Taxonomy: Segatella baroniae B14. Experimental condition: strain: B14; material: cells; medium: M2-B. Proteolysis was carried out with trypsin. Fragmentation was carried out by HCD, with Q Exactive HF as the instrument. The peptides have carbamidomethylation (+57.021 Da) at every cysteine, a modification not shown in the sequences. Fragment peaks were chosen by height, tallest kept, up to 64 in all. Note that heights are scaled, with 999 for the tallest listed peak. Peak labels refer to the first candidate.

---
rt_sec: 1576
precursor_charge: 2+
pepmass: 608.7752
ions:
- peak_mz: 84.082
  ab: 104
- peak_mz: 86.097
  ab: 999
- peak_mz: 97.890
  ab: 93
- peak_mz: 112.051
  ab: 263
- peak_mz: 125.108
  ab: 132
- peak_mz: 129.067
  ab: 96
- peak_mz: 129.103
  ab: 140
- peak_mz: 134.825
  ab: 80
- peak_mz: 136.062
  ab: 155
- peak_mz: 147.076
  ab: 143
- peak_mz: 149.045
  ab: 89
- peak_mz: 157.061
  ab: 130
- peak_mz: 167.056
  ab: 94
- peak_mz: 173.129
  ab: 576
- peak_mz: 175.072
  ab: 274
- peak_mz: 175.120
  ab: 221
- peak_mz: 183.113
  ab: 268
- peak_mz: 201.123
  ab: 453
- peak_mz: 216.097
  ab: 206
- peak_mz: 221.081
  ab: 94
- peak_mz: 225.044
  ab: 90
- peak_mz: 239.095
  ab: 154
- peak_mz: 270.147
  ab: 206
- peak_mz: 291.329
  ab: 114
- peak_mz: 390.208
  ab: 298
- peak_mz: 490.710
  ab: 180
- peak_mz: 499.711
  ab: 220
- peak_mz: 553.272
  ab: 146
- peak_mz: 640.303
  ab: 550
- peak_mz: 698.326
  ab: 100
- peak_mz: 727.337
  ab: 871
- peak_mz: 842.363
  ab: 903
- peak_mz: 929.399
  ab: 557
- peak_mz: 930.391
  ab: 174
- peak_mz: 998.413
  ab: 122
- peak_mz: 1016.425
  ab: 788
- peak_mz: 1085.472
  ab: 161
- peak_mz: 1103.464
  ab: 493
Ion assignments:
175.12 → y1
390.21 → y3
553.27 → y4
640.30 → y5
727.34 → y6
842.36 → y7
929.40 → y8
1016.43 → y9
1103.46 → y10
201.12 → b2
998.41 → y9-H2O
499.71 → y9-H2O++
183.11 → b2-H2O
270.15 → b3-H2O
173.13 → a2
147.08 → int SS-CO
157.06 → int SS-H2O
175.07 → int SS
216.10 → int SQ
86.10 → immonium L/I
Proposed peptide: LSSSN[Deamidated]SSYSQR, 0.99
Mass error: -0.7 ppm | Intensity explained: 78% | Bonds covered: 9 of 10 | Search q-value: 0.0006 | Source protein: Putative lipoprotein (PBR_1499, D8DTR5) | Residues the ladder does not order: S9-Q10